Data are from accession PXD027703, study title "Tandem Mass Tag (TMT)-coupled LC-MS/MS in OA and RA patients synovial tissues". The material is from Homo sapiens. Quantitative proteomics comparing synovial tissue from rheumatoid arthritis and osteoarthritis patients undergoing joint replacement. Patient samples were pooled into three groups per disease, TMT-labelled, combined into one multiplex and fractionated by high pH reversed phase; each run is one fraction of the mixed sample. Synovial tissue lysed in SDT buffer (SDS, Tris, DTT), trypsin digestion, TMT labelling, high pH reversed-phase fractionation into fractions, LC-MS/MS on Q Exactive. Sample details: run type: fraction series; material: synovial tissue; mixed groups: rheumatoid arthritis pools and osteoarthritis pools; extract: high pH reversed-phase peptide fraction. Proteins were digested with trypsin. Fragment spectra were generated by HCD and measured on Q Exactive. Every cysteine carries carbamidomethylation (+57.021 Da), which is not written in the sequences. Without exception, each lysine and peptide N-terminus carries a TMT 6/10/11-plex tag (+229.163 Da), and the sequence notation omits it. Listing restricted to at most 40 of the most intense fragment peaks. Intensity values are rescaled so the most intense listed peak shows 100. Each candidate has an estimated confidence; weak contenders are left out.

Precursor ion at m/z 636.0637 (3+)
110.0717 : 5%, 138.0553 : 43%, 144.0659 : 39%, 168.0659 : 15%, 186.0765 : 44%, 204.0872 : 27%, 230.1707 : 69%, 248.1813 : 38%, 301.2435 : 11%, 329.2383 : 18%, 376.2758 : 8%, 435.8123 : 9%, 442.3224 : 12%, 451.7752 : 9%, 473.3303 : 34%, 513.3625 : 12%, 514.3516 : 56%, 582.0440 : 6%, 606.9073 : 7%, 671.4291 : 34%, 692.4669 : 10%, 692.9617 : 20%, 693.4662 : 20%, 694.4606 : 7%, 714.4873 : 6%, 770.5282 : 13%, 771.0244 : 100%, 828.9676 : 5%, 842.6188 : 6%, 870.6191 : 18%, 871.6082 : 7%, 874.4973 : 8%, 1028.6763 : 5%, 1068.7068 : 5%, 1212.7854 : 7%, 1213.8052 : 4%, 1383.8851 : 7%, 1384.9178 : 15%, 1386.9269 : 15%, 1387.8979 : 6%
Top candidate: VLAKPT[+365.1322]PK, very likely, 90%
Chemical formula: C78[13C]12H155N14[15N]3O26
Theoretical neutral mass: 1905.1643 Da
Precursor error: +2.6 ppm
Matched intensity: 73%
Source protein: Proteoglycan 4 (PRG4, Q92954)
Taxon: Homo sapiens
Measured neutral mass: 1905.169 Da
Stretches of unproven order: P5-T6
Peaks accounted for: 376.2758 y(1) +K; 473.3303 y(2) +P; 671.4291 y(4) +PT; 1028.6763 y(5) +K; 606.9073 y(7)^2+ +LA; 329.2383 b(1) +V; 442.3224 b(2) +L; 513.3625 b(3) +A; 870.6191 b(4) +K; 435.8123 b(4)^2+; 301.2435 a(1); 842.6188 a(4); 138.0553 ox HexNAc fragment; 144.0659 ox HexNAc fragment; 168.0659 ox HexNAc-2H2O; 186.0765 ox HexNAc-H2O; 204.0872 ox HexNAc; 514.3516 Y0^3+; 582.0440 Y1^3+; 771.0244 Y0^2+; 230.1707 tag ion